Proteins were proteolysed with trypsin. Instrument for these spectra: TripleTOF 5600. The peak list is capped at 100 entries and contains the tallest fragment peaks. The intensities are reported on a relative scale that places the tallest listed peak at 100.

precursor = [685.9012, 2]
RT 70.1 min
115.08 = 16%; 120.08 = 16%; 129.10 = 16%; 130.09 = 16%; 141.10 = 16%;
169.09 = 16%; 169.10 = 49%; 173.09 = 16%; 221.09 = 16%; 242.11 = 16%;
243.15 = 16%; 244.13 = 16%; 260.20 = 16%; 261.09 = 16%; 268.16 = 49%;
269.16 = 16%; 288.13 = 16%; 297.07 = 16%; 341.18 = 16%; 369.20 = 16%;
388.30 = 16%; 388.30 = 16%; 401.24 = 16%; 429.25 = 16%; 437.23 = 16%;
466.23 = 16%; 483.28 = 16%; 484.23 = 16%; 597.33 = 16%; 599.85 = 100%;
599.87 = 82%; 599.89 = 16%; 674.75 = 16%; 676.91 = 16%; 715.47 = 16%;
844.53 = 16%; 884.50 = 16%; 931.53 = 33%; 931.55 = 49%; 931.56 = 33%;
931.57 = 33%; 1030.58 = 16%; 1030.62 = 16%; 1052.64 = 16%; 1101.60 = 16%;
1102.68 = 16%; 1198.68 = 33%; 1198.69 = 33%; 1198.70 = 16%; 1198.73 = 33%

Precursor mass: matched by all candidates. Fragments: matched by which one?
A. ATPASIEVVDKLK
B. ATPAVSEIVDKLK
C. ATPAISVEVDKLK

Candidate B.

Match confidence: 99%
Explained peaks: 129.10 y1-18 | 130.09 y1-17 | 173.09 b2 | 260.20 y2 | 268.16 int PAV | 341.18 b4 | 388.30 y3 | 599.85 y11(2+) | 676.91 prec-18(2+) | 715.47 y6 | 844.53 y7 | 931.55 y8 | 1030.62 y9 | 1198.70 y11